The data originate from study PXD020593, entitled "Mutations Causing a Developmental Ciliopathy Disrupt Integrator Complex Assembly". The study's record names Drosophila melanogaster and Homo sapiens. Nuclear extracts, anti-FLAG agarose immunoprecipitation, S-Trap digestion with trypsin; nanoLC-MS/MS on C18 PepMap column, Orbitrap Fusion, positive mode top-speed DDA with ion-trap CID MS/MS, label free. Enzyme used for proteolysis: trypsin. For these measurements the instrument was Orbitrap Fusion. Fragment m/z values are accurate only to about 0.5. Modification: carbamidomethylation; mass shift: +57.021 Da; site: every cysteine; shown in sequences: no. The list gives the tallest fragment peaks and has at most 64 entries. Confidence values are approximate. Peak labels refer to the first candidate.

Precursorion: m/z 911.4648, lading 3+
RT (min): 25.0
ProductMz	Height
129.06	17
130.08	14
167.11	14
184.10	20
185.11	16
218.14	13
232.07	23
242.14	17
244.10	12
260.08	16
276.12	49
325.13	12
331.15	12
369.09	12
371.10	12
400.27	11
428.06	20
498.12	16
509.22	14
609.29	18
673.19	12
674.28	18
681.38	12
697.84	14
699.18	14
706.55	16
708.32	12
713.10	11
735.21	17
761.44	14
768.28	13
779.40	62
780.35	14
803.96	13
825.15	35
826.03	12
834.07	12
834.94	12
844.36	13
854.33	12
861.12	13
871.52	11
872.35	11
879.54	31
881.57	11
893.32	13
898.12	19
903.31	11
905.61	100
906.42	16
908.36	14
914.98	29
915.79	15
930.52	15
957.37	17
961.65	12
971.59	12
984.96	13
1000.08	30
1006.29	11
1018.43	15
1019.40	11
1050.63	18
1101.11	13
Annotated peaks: 905.61: prec-H2O+++, 779.40: y13++, 276.12: y2, 825.15: y24+++, 879.54: y15++, 1000.08: y18++, 914.98: y16++, 232.07: a2, 428.06: b5-NH3, 1050.63: y19++ or b21++, 957.37: b11-H2O, 242.14: b2-H2O, 260.08: b2, 1018.43: y8, 761.44: y6, 1101.11: y20++, 971.59: y17++, 331.15: b3, 371.10: b4-NH3, 1019.40: y8 13C
First choice: QMAGGSTTGLATVPLSLEEKQEIDTR [0.99]
Precursor mass error: +1.0 ppm | Bond coverage: 11 of 25 | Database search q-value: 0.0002 | Observed mass: 2731.373 Da